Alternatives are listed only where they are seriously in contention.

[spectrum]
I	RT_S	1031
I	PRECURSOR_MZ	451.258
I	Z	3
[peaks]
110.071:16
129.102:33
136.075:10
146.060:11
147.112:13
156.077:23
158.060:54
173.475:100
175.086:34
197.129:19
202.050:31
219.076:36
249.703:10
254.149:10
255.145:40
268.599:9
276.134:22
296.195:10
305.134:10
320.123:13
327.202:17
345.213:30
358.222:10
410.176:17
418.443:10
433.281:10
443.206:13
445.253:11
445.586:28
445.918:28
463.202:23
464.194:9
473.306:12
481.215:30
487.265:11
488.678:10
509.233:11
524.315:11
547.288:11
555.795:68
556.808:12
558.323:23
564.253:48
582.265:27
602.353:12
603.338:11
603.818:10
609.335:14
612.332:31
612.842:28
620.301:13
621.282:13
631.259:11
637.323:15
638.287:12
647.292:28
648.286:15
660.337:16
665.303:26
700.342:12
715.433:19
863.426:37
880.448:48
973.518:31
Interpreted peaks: 147.112 is y1 +K; 345.213 is y3 +PT; 473.306 is y4 +K; 602.353 is y5 +E; 715.433 is y6 +L; 358.222 is y6 2+; 973.518 is y8 +EE; 487.265 is y8 2+; 555.795 is y9 2+ +H; 612.332 is y10 2+ +I; 637.323 is b5; 603.338 is b10 2+; 129.102 is y1-H2O; 327.202 is y3-H2O; 547.288 is y9-NH3 2+; 603.818 is y10-NH3 2+; 620.301 is b5-NH3; 609.335 is a5; 445.253 is p-H2O 3+; 445.586 is p-NH3 3+; 509.233 is int(IHEE); 110.071 is H immonium; 445.918 is p-NH3 3+ isotope
Peptide matches:
- KIHEELEKPTK: 0.99
Elemental formula: C60H102N16O19
Monoisotopic mass: 1350.7507 Da
Intensity explained: 33%
Source protein: Mismatch-binding protein cmb1 (SJAG_02557, B6K0K1)
Position in protein: 249-259
Neutral mass: 1350.752 Da
Order taken from the database: P9-T10

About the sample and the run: Taxon: Schizosaccharomyces japonicus. The study asks which proteins stably or transiently associate with the nuclear poly(A)-binding protein Pab2 in fission yeast Schizosaccharomyces japonicus, as part of work on Pab2's role in centromeric heterochromatin. Biotinylated proteins from a strain expressing Pab2-TurboID were compared with those from the untagged parental strain. The protease here was trypsin. Fragmentation was carried out by HCD, with Orbitrap Fusion as the instrument.